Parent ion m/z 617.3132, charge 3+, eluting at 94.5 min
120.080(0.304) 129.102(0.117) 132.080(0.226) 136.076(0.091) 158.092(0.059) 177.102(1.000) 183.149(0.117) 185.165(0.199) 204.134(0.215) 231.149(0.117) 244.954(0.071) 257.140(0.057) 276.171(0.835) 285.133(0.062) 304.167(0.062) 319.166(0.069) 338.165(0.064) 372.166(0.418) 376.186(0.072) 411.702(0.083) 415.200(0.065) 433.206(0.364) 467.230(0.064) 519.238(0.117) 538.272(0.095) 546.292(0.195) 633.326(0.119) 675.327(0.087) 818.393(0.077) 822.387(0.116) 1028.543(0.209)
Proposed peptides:
* [+57.0215]-FVYAHFPINASIGGDGK: favoured, 70%
Precursor neutral mass: 1848.918 Da
Explained peaks:
y2+ 204.134
y3+ 319.166
y4+ 376.186
y5+ 433.206
y6+ 546.292
y7+ 633.326
y9+ 818.393
y11+ 1028.543
b2+ 304.167
b3+ 467.230
b4+ 538.272
b5+ 675.327
b5++ 338.165
b6+ 822.387
b6++ 411.702
y1-H2O+ 129.102
y5-H2O+ 415.200
a1+ 177.102
a2+ 276.171
internal YAH 372.166
internal YAHF 519.238
Imm-F 120.080
Imm-Y 136.076

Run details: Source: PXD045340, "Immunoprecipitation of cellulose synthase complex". The sample was taken from Arabidopsis thaliana. The sample: material: seedlings; genotype: expressing LTi6b-GFP; treatment: control bait LTi6b-GFP; time: 10 days old; extract: GFP-Trap immunoprecipitation, on-bead trypsin digest. For digestion, trypsin was used. Run on Q Exactive, fragmented with HCD.